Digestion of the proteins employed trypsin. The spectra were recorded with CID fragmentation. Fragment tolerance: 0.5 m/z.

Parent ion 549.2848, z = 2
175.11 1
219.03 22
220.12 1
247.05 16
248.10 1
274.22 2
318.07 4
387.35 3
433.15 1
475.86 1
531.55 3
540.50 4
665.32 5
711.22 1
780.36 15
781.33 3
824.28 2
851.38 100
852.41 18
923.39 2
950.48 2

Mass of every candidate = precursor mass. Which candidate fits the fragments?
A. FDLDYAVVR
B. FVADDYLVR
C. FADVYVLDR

It's B: FVADDYLVR. Counting the matched b and y ions gives 6 for A, 14 for B and 7 for C.

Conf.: high
Fragment annotation:
| m/z | ion |
|---|---|
| 175.11 | y1 |
| 274.22 | y2 |
| 387.35 | y3 |
| 665.32 | y5 |
| 780.36 | y6 |
| 851.38 | y7 |
| 247.05 | b2 |
| 318.07 | b3 |
| 433.15 | b4 |
| 711.22 | b6 |
| 923.39 | b8 |
| 219.03 | a2 |
| 540.50 | precursor-H2O^2 |
| 781.33 | y6 iso1 |
| 852.41 | y7 iso1 |